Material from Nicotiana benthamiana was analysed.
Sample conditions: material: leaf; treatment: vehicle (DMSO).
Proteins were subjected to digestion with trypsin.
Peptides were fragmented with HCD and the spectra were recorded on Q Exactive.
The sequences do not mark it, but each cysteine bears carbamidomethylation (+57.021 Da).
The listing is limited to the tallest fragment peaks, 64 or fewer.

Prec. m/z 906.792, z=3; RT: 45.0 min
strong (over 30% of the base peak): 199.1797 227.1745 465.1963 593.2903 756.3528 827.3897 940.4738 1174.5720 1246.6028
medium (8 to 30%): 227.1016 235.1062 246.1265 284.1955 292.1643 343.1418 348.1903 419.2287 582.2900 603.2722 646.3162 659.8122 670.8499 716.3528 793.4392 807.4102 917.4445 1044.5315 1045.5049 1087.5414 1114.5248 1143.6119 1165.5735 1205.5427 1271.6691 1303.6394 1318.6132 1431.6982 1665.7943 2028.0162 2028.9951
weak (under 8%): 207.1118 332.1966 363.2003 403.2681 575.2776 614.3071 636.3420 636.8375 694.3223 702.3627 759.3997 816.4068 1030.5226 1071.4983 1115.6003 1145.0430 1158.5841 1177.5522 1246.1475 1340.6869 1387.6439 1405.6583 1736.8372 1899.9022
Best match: IIGFDNVRQ(deam)VQCISFIAYKPEGY 0.90; IIGFDN(deam)VRQVQCISFIAYKPEGY 0.05
Elemental formula: C125H188N30O36S | Calculated monoisotopic mass: 2717.3523 Da | Explained intensity: 70% | Backbone bonds with an ion: 13 of 22 | Precursor neutral mass: 2717.354 Da | Stretches of unproven order: F4-V7, R8-V10, P20-Y23
Peak labels for the leading candidate: 199.1797 (a2); 207.1118 (SF-CO internal); 227.1016 (PE internal); 227.1745 (b2); 235.1062 (SF internal); 284.1955 (b3); 292.1643 (YK internal); 332.1966 (FIA internal); 348.1903 (ISF internal); 363.2003 (AYK internal); 419.2287 (SFIA internal); 465.1963 (y4); 575.2776 (y5-H2O); 593.2903 (y5); 636.3420 (b11++); 716.3528 (b12++); 756.3528 (y6); 759.3997 (b7); 807.4102 (b14-H2O++); 816.4068 (b14++); 827.3897 (y7); 940.4738 (y8); 1087.5414 (y9); 1143.6119 (b10); 1174.5720 (y10); 1246.6028 (y21++); 1271.6691 (b11); 1431.6982 (b12)